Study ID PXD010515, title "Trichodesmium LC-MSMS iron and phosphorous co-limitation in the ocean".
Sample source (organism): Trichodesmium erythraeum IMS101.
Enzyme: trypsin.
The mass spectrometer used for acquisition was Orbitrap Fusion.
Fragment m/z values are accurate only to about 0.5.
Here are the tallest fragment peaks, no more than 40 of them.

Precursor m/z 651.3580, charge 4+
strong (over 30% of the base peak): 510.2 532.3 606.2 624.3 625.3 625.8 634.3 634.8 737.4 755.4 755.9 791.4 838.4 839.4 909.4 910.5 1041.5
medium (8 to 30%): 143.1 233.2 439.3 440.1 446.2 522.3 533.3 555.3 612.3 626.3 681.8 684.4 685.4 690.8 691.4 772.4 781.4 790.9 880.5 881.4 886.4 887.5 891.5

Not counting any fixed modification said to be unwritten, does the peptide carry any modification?
No, none.

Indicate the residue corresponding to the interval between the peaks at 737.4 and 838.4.
The step is 101.0; threonine (T) has residue mass 101.0 and matches it.

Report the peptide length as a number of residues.
Residues: 25.

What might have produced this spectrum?
KGEKPQLVGTAGTIEALATINAYEK (almost certain)

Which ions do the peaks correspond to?
b13-H2O 2+ at 625.3, y8 at 909.4, y7 at 838.4, b13 2+ at 634.3, y8 isotope at 910.5, y6 at 737.4, y5-H2O at 606.2, y7 isotope at 839.4, y5 at 624.3, b16 2+ at 791.4, b15 2+ at 755.9, y4 at 510.2, y3 at 439.3, b14-H2O 2+ at 681.8, b14 2+ at 690.8, b8 at 880.5, b5-H2O at 522.3, b7 at 781.4, y8-H2O at 891.5, b11 2+ at 555.3, y11 2+ at 612.3

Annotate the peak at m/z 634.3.
Ion: b13 2+. m/z: 634.3. Corresponds to the first 13 residues (KGEKPQLVGTAGT), charge 2+.

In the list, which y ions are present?
y3, y4, y5, y6, y7, y8 and y11.

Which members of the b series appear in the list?
b7, b8, b11, b13, b14, b15 and b16.

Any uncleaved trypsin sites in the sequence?
The count is 1, after K1.